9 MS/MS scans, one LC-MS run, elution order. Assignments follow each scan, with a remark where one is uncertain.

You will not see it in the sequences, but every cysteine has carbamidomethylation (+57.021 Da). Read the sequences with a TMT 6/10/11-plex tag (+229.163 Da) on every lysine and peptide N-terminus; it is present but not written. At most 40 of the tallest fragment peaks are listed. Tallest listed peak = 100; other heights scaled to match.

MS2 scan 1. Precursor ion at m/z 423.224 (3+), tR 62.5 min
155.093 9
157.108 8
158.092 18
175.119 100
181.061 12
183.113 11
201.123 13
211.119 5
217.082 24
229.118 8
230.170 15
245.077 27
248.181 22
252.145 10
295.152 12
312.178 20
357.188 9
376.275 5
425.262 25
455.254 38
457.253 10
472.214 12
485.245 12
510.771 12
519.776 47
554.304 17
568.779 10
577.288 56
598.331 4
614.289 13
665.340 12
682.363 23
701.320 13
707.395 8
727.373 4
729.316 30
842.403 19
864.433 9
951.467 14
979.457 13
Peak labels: no assignments
Top hit: unknown

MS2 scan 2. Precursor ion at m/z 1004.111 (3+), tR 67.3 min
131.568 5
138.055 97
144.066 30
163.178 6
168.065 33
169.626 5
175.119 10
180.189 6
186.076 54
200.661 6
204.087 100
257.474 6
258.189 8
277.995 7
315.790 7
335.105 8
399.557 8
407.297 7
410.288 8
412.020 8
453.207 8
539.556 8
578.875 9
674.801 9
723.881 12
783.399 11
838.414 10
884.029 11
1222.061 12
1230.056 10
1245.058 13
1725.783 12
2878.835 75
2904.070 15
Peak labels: no assignments
Top hit: none found

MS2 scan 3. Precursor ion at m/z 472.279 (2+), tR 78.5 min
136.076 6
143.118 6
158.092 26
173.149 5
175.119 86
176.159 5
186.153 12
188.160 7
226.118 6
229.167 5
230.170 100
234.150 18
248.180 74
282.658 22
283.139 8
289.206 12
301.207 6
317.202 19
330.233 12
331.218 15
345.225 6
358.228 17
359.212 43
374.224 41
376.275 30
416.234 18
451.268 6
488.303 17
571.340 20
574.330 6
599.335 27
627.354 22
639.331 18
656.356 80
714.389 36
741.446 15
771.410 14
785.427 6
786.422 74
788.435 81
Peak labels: no assignments
Top hit: no peptide assigned

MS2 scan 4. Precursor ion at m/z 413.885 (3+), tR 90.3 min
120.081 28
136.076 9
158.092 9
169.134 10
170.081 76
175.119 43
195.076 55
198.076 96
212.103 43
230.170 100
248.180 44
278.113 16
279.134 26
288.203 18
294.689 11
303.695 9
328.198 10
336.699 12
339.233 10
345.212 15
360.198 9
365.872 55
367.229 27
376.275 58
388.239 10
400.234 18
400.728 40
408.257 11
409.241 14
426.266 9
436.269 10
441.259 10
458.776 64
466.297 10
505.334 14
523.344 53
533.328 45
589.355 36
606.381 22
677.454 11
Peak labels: no assignments
Top hit: unknown

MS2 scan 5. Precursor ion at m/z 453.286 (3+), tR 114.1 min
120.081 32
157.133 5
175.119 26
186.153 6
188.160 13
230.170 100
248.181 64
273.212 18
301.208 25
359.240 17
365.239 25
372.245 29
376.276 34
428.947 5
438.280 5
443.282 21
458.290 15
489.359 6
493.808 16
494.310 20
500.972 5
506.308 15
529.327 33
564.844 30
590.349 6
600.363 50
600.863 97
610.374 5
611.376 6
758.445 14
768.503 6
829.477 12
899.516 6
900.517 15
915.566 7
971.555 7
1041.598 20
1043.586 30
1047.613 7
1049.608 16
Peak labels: no assignments
Top hit: no confident match

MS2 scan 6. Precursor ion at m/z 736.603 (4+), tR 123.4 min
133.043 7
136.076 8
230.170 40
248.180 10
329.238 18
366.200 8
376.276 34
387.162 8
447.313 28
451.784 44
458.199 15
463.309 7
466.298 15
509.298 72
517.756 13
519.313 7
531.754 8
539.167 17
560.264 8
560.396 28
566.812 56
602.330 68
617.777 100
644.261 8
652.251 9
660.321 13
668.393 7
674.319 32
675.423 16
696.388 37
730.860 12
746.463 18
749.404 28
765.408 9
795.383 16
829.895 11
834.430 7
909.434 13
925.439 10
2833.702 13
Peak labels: no assignments
Top hit: no reliable match

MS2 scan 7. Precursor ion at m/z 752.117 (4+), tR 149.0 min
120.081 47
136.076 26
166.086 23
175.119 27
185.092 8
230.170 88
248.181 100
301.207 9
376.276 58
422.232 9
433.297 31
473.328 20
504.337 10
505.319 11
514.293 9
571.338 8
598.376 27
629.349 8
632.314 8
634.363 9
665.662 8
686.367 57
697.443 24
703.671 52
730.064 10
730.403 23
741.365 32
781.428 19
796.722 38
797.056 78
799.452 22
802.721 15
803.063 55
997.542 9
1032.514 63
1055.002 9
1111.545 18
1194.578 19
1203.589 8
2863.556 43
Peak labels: no assignments
Top hit: no confident match

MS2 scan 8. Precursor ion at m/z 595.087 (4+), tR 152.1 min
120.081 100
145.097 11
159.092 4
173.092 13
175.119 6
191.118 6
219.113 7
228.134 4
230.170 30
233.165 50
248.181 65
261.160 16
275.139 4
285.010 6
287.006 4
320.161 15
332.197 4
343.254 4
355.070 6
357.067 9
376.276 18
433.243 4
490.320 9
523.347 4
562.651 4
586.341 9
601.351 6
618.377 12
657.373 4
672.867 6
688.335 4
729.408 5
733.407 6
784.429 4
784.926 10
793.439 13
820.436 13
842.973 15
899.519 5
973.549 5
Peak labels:
  376.276 y1
  618.377 y3
  733.407 y4
  820.436 y5
  784.926 y12²⁺
  490.320 b2
  601.351 y3-NH3
  320.161 TAF internal
  332.197 AFL internal
  433.243 LTAF internal
  120.081 immonium F
  230.170 tag ion
Top hit: FLTAFLVQISAHSDQNK [fairly confident, 85%] or something unlisted [doubtful, 15%]

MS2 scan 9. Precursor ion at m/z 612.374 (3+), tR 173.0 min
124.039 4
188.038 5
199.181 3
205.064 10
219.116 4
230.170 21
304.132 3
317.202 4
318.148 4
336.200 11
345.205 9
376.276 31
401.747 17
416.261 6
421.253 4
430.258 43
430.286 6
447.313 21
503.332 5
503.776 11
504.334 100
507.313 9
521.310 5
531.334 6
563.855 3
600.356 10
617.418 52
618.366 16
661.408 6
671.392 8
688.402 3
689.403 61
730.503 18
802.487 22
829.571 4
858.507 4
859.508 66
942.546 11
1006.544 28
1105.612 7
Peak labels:
  376.276 y1
  730.503 y4
  942.546 b7
  1105.612 b8
  230.170 tag ion
Top hit: INVSPTTYQLLK [doubtful, 25%] or something unlisted [leaning, 75%]

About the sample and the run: The material is from Homo sapiens. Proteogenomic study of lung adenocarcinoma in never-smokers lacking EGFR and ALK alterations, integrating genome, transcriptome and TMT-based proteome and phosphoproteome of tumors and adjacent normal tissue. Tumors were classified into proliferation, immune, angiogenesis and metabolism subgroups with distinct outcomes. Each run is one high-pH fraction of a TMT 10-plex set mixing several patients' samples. The proteins had been digested by trypsin. Instrument and fragmentation method: Q Exactive, HCD.